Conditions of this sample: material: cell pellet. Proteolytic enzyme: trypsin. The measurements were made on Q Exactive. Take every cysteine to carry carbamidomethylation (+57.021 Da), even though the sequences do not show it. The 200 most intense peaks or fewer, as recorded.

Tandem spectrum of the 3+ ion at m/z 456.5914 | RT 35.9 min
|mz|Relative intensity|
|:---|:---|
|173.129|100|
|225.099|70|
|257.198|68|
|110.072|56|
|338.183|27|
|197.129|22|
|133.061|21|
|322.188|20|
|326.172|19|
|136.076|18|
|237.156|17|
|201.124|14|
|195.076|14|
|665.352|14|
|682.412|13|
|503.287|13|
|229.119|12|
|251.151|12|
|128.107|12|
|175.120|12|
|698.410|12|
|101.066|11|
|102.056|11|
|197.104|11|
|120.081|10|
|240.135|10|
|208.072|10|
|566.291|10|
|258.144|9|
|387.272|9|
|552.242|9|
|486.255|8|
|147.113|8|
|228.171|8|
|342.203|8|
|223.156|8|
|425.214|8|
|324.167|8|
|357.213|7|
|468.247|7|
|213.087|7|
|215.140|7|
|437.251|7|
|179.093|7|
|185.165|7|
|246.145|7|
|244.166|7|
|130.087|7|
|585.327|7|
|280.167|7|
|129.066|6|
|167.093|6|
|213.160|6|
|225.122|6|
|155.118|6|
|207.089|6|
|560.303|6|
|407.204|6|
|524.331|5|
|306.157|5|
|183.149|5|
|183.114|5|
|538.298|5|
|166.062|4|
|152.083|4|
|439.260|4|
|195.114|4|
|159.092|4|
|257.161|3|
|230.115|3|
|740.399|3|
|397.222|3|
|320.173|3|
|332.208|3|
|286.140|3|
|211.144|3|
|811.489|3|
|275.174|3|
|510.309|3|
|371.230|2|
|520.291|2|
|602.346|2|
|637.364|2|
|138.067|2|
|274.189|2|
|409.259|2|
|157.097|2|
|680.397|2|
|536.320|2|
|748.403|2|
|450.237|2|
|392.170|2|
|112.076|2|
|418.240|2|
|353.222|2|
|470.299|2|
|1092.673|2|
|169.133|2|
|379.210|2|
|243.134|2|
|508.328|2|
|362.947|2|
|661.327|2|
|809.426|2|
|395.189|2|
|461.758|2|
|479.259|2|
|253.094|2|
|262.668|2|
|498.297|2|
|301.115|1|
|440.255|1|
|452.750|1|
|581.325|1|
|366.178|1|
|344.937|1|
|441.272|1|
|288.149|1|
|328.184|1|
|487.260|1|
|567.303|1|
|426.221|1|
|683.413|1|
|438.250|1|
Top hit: TVSHLVEVKELN
Confidence: medium, 75%
Close rivals: TVSHIVEVKELN (very low, 25%)
The sequence fits with Ile and with Leu.
Explained peaks for the first candidate:
mz,ion
133.061,y1
246.145,y2
503.287,y4
602.346,y5
201.124,b2
425.214,b4
538.298,b5
637.364,b6
229.119,y2-17
486.255,y4-17
585.327,y5-17
183.114,b2-18
407.204,b4-18
520.291,b5-18
748.403,b7-18
173.129,a2
397.222,a4
306.157,VSH-18 internal
320.173,SHL-18 internal
324.167,VSH internal
338.183,SHL internal
342.203,LVE internal
357.213,EVK internal
371.230,KEL internal
437.251,VSHL internal
441.272,LVEV internal
470.299,VKEL internal
479.259,HLVE internal
102.056,Imm-E
110.072,Imm-H
426.221,b4 13C
438.250,VSHL internal 13C
487.260,y4-17 13C